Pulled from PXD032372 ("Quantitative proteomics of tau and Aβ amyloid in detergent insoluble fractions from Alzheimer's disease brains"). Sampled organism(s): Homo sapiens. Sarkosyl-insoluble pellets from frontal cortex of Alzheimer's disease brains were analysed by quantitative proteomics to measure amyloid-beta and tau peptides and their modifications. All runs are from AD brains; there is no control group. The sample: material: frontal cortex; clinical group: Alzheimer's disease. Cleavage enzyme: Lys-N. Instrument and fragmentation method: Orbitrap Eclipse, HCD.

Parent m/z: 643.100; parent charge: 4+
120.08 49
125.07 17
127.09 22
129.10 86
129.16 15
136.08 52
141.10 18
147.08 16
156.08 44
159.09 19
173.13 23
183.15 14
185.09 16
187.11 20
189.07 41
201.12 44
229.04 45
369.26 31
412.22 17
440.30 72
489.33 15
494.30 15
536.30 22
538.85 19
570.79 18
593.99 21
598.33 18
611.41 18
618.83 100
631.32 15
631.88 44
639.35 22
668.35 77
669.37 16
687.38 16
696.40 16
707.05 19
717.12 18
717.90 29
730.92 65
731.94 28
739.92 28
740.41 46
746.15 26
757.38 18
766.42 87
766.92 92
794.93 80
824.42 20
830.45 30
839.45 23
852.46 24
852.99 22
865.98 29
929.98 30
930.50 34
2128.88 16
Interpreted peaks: 618.83: y10++ | 668.35: y11++ +V | 717.90: y12++ +V | 766.42: y13++ +P | 794.93: y14++ +G | 830.45: y15++ +A | 865.98: y16++ +A | 929.98: y18++ +GA | 201.12: b2+ +TV | 839.45: b9+ | 173.13: a2+ | 412.22: VQPS internal | 120.08: imm(F) | 766.92: y13++ isotope
Candidates:
  TVVQPSVGAAAGPVVPPC[+57.0215]PGRIRHF (confidence 0.90)
PTMs: carbamidomethylation on C18 | Formula: C115H185N35O30S | Calculated mass: 2568.3747 Da | Intensity explained: 38% | Backbone bonds with an ion: 9 of 24 | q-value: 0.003 | Protein match: Alpha-2-HS-glycoprotein (AHSG, P02765) | Protein positions: 341-365 | Organism: Homo sapiens | Neutral mass: 2568.371 Da | Cleavage: one end was not made by the enzyme | Residues whose order the peaks leave open: T1-V2, V3-V7, G8-A9, P16-F25